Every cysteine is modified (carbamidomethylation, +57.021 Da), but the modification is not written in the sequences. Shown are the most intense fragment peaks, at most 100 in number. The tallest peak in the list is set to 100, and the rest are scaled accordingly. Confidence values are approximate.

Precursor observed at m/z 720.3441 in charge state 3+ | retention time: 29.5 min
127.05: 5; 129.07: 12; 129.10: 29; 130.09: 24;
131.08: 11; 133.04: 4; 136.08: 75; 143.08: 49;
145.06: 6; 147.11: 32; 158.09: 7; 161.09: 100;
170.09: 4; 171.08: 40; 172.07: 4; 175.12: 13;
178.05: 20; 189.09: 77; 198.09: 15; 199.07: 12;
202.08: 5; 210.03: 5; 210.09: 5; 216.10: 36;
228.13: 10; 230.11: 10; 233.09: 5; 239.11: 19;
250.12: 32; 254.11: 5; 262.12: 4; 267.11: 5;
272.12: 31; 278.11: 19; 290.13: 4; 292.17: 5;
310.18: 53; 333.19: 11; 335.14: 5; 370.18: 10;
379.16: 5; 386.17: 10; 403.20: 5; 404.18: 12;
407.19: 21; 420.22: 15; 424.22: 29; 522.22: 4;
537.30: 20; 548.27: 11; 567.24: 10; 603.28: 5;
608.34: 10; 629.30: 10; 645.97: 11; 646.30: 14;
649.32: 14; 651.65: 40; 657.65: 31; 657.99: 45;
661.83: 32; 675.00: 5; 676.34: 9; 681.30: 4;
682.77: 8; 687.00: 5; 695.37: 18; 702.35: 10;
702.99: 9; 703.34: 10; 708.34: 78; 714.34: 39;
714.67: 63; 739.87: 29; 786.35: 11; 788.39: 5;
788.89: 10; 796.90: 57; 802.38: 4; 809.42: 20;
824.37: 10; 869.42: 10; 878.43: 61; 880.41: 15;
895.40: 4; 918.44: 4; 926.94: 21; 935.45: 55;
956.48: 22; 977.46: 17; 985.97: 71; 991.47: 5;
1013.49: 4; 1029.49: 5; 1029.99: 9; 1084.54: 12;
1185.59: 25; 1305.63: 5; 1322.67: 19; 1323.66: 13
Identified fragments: {"161.09": "a2", "189.09": "b2", "136.08": "immonium Y", "985.97": "y17²⁺", "714.67": "prec-NH3³⁺", "878.43": "y15²⁺", "796.90": "y14²⁺", "935.45": "y16²⁺", "310.18": "y2", "657.99": "y17³⁺ isotope", "171.08": "b2-H2O", "714.34": "prec-H2O³⁺", "216.10": "int(TN)", "147.11": "y1", "661.83": "y11²⁺", "250.12": "int(NY-CO)", "272.12": "b3-H2O", "657.65": "y17³⁺", "424.22": "y3", "129.10": "y1-H2O", "739.87": "y13²⁺", "1185.59": "y10", "130.09": "y1-NH3", "956.48": "y8", "926.94": "y16-NH3²⁺", "407.19": "y3-NH3", "537.30": "y4", "809.42": "y7", "278.11": "int(NY)", "239.11": "int(HT)", "695.37": "y6", "977.46": "y17-NH3²⁺", "198.09": "int(TN-H2O)", "1084.54": "y9", "404.18": "b4", "608.34": "y5", "869.42": "y15-H2O²⁺", "386.17": "b4-H2O", "228.13": "int(LN)", "230.11": "int(TQ)", "567.24": "b5", "788.89": "y14-NH3²⁺ isotope", "335.14": "int(YNG)", "788.39": "y14-NH3²⁺", "202.08": "int(NS)", "1029.49": "y18²⁺", "379.16": "int(TNY)", "1305.63": "y11-NH3", "292.17": "y2-H2O", "262.12": "int(FN)", "172.07": "int(NG)", "290.13": "b3"}
Suggested sequence: TSTNYNGVHTQFNSALNYK [confident]
PTMs: none
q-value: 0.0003
Protein's organism: Dictyostelium discoideum
Observed mass: 2158.010 Da
Order taken from the database: G7-V8

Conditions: Sample species: Dictyostelium discoideum. Sample details: strain: AX3; genotype: wild type; treatment: immunoprecipitation with anti-O-Ser-fucose antibody; extract: anti-FOS immunoprecipitate. Protease: trypsin. The instrument was Q Exactive Plus, and the fragmentation method was HCD.